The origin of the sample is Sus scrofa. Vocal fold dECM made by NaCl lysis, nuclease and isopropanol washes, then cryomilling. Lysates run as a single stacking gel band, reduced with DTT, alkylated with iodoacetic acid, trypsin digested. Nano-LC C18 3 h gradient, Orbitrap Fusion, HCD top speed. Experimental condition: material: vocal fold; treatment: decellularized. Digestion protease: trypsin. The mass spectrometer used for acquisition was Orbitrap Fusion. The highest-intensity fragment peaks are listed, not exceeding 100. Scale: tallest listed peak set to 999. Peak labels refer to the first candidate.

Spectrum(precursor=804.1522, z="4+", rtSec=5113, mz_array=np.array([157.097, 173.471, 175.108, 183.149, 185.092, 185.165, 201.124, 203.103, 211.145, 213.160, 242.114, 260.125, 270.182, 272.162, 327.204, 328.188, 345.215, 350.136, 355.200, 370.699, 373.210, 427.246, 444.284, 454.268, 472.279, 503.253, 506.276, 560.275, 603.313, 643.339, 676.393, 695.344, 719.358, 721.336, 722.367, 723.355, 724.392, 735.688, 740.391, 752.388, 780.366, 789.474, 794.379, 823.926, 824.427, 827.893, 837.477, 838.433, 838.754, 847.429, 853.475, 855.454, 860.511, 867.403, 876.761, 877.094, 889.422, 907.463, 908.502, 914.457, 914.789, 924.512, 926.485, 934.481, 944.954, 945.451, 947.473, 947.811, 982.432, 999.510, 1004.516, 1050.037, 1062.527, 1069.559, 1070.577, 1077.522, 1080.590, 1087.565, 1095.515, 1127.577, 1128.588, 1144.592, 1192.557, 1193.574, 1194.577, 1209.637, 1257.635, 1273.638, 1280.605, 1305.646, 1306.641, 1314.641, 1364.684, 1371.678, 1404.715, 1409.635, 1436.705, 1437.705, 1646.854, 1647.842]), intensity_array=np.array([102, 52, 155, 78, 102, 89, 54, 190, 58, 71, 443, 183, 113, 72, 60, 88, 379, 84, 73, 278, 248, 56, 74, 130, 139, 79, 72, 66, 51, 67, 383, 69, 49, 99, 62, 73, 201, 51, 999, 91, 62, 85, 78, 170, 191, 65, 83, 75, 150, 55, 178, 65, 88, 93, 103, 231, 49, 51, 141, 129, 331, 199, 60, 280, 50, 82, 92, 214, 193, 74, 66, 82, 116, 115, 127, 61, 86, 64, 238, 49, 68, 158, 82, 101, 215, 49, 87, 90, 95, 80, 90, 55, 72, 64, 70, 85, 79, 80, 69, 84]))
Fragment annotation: 506.28 y4+, 643.34 y5+ +H, 740.39 y6+ +P, 370.70 y6++, 853.48 y7+ +L, 427.25 y7++, 924.51 y8+ +A, 1087.57 y9+ +Y, 1144.59 y10+ +G, 1273.64 y11+ +E, 1436.71 y12+ +Y, 1646.85 y14+ +PI, 823.93 y14++, 999.51 y17++ +HN[+0.9840]V, 1050.04 y18++ +T, 752.39 y20+++ +GV, 1257.64 y23++ +SGD, 838.75 y23+++, 877.09 y24+++ +D, 1371.68 y25++ +L, 914.79 y25+++, 947.81 y26+++ +V, 1004.52 y28+++ +GI, 203.10 b2+ +TT, 260.13 b3+ +G, 373.21 b4+ +I, 472.28 b5+ +V, 676.39 y6-CH4SO+, 723.36 y6-NH3+, 789.47 y7-CH4SO+, 860.51 y8-CH4SO+, 1127.58 y10-NH3+, 1209.64 y11-CH4SO+, 185.09 b2-H2O+, 242.11 b3-H2O+, 355.20 b4-H2O+, 454.27 b5-H2O+, 1437.71 b28-H2O++, 175.11 a2+, 345.22 a4+, 444.28 a5+, 157.10 internal GV, 183.15 internal PI-CO, 185.17 internal IV-CO, 201.12 internal VT, 211.15 internal PI, 213.16 internal IV, 270.18 internal GIV, 272.16 internal TGI, 328.19 internal VLD, 350.14 internal YEG, 503.25 internal PIYE, 560.28 internal PIYEG, 824.43 y14++ isotope, 1128.59 y10-NH3+ isotope
Top candidate: TTGIVLDSGDGVTHN[+0.9840]VPIYEGYALPHAIM[+15.9949]R (good, 90%)
Elemental formula: C142H221N37O46S
Calculated mass: 3212.5812 Da
Precursor error: -0.5 ppm
Share of listed intensity explained: 65%
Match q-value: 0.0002
Neutral mass: 3212.580 Da
Order not fixed by the main ion series: S8-D10, G11-V12, H14-V16, P17-I18, A27-R30